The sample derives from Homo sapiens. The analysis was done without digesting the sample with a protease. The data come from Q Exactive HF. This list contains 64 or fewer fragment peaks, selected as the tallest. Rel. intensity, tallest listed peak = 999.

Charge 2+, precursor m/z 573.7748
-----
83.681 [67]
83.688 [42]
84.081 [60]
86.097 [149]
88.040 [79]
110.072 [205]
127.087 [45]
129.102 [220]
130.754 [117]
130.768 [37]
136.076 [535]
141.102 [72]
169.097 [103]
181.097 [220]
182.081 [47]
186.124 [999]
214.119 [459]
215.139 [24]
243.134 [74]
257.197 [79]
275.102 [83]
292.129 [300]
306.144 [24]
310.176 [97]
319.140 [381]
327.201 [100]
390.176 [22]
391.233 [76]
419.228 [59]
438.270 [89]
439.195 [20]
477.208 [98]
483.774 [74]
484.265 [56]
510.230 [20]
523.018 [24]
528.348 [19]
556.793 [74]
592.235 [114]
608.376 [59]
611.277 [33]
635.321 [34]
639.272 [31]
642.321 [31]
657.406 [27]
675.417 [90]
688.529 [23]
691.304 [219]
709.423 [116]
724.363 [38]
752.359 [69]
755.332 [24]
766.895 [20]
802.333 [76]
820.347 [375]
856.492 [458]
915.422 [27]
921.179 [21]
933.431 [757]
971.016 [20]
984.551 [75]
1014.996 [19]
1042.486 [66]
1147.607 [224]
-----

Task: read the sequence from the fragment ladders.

Taking the precursor at m/z 573.7748 with its charge of 2+, we get a neutral mass of 1145.535 Da.

y-ion series, C-terminus onward, starting at 19.018 (water plus a proton):
y1 182.081: +163.063 = Y
y2 319.140: +137.059 = H
y3 390.176: +71.036 = A
y4 477.208: +87.032 = S
y5 592.235: +115.027 = D
y6 691.304: +99.069 = V
y7 820.347: +129.043 = E
y8 933.431: +113.084 = L/I
Final y -> MH+: 213.11 = a gap that may be G + R, or N + V (this step gives no order)

The b-ion series, read from the N-terminus, with a start of 1.007 (one proton):
b2 214.119: +213.112 = a gap that may be G + R, or N + V (this step gives no order)
b3 327.201: +113.082 = L/I

Partial sequence: (213.112 Da)LEVDSAHY. Leu and Ile weigh the same, so both are written L.

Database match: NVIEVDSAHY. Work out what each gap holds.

Gap 213.112 -> NV (213.111)
Whole peptide: calculated 1145.535 Da, measured 1145.535.

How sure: secure, 99%
Labelled peaks: 86.10 = Imm-L/I, 88.04 = Imm-D, 110.07 = Imm-H, 136.08 = Imm-Y, 182.08 = y(1), 186.12 = a(2), 214.12 = b(2), 215.14 = int IE-CO, 243.13 = int IE, 310.18 = b(3)-NH3, 319.14 = y(2), 327.20 = b(3), 390.18 = y(3), 477.21 = y(4), 592.24 = y(5), 691.30 = y(6), 802.33 = y(7)-H2O, 820.35 = y(7), 915.42 = y(8)-H2O, 933.43 = y(8)